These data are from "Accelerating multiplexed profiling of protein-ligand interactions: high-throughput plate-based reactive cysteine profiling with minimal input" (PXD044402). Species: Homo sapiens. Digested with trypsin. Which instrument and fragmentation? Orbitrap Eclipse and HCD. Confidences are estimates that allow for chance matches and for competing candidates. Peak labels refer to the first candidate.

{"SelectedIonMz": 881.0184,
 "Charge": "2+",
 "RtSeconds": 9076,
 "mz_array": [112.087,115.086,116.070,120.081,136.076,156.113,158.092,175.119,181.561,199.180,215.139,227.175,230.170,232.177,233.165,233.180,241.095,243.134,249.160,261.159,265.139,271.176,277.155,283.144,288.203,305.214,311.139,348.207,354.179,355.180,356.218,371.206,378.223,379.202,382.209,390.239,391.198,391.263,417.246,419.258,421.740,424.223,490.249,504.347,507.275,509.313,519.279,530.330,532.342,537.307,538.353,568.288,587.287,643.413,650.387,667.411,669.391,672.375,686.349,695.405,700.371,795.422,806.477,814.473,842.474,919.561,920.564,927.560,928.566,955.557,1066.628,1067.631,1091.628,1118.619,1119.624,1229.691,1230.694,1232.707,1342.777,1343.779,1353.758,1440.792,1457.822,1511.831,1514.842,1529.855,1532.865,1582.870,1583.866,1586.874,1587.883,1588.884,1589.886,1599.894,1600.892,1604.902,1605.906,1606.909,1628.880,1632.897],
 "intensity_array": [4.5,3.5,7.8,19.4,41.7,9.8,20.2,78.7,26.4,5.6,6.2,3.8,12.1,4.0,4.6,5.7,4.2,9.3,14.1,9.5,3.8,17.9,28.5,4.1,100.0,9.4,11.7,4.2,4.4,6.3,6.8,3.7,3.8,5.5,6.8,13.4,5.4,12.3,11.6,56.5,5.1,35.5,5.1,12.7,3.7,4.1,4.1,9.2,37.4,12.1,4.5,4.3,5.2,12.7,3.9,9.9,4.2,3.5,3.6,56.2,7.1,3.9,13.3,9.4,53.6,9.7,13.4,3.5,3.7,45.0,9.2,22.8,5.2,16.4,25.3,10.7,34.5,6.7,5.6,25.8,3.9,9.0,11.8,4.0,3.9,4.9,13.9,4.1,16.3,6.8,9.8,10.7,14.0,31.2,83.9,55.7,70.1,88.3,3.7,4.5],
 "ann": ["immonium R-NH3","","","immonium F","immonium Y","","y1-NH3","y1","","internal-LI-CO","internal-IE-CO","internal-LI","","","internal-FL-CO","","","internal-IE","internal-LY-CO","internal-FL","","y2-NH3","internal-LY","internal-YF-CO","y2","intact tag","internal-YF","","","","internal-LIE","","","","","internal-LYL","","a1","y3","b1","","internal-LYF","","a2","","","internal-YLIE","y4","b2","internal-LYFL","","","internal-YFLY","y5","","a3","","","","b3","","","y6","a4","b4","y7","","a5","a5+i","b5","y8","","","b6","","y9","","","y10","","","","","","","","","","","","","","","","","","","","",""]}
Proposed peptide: [TMTpro]-NLYFLYLIELR 99%
Modified residues: a TMTpro tag on the N-terminus | Chemical formula: C80[13C]7H134N16[15N]2O20 | Monoisotopic mass: 1760.0197 Da | Precursor error: +1.4 ppm | Matched intensity: 53% | Bond coverage: 10 of 10 | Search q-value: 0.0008 | Observed mass: 1760.022 Da